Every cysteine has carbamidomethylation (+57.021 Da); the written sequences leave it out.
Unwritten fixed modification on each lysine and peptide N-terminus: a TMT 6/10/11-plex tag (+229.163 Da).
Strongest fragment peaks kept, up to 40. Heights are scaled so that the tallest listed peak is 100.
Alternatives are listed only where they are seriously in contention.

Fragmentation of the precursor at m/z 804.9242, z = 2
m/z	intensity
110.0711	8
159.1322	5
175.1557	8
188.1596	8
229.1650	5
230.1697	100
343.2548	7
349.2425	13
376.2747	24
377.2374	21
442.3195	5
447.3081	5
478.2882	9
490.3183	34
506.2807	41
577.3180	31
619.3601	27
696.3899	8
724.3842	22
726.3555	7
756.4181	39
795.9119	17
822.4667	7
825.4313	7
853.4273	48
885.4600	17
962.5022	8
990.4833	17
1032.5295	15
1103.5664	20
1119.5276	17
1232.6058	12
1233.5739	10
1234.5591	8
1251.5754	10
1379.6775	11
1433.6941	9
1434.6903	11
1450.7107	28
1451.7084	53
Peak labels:
- y1, 376.27
- y2, 490.32
- y3, 619.36
- y4, 756.42
- y5, 885.46
- y6, 1032.53
- y7, 1103.57
- y8, 1232.61
- b1, 377.24
- b2, 506.28
- b3, 577.32
- b4, 724.38
- b5, 853.43
- b6, 990.48
- b7, 1119.53
- b8, 1233.57
- a1, 349.24
- a2, 478.29
- a4, 696.39
- a5, 825.43
- precursor-H2O++, 795.91
- immonium H, 110.07
- cleaved tag, 230.17
Putative peptide: FEAFEHENK
Certainty: near certain, 99%
Other contenders: none
Modified residues: only the fixed ones
Molecular formula: C68[13C]8H111N15[15N]2O21
Error: -0.7 ppm
Matched intensity: 74%
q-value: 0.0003
Residues the ladder does not order: none

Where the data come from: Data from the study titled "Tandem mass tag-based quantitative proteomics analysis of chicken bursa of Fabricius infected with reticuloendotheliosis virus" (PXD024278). Taxon: Gallus gallus. The sample was digested using trypsin. The spectra come from Q Exactive Plus, and fragmentation was by HCD.